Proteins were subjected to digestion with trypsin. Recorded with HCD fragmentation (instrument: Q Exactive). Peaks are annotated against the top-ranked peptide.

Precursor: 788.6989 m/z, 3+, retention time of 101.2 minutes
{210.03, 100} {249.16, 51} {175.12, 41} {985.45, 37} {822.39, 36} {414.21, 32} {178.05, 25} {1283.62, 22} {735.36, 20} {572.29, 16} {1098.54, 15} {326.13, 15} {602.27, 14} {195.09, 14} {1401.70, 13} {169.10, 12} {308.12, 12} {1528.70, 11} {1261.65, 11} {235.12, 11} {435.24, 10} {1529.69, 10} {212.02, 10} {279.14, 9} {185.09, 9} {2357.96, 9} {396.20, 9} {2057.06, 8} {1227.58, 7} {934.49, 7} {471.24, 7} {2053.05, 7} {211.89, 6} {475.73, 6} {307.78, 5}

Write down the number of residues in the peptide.
It has 19 residues.

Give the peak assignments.
- 279.14: y2
- 435.24: y3
- 572.29: y4
- 735.36: y5
- 822.39: y6
- 985.45: y7
- 1098.54: y8
- 1283.62: y10
- 1528.70: y12
- 414.21: b3
- 471.24: b4
- 602.27: b5
- 475.73: b8++
- 396.20: b3-H2O
- 249.16: a2
- 195.09: internal HG
- 235.12: internal PH
- 326.13: internal HGM

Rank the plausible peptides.
YIHGMPHNMGQLYSYHRPY
Match confidence: 99%
Not ruled out: none found